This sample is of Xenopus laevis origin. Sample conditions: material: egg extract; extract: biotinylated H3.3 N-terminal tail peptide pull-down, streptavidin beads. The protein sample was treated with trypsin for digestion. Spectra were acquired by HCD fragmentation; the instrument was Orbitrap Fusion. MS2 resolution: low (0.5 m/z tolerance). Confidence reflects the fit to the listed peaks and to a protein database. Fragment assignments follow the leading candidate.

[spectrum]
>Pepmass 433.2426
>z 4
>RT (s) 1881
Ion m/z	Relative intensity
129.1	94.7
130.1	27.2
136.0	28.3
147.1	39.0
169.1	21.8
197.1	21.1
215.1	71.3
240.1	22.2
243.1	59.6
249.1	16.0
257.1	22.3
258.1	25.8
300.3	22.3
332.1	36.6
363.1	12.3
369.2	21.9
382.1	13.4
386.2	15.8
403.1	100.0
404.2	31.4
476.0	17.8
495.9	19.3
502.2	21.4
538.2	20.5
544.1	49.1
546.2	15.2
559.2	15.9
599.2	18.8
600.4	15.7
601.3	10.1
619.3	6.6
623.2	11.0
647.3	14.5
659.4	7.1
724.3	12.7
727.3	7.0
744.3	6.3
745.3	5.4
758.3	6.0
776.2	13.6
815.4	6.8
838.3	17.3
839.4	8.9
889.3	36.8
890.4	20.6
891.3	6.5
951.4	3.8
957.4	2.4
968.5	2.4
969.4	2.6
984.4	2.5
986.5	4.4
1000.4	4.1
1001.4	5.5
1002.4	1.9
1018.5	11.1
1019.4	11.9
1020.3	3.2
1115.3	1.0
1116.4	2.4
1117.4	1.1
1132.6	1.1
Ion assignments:
147.1  y1
332.1  y3
403.1  y4
502.2  y5
599.2  y6
300.3  y6 2+
559.2  y11 2+
623.2  y12 2+
744.3  y14 2+
243.1  b2
984.4  b9
129.1  y1-H2O
257.1  y2-H2O
258.1  y2-NH3
386.2  y4-NH3
215.1  a2
404.2  y4 iso1
What it could be:
1) IELEKGKDAFPVAGQK 99%
Mods: none | Elemental formula: C78H128N20O24 | Error: +0.1 ppm | Cleavages seen: 9 of 15 | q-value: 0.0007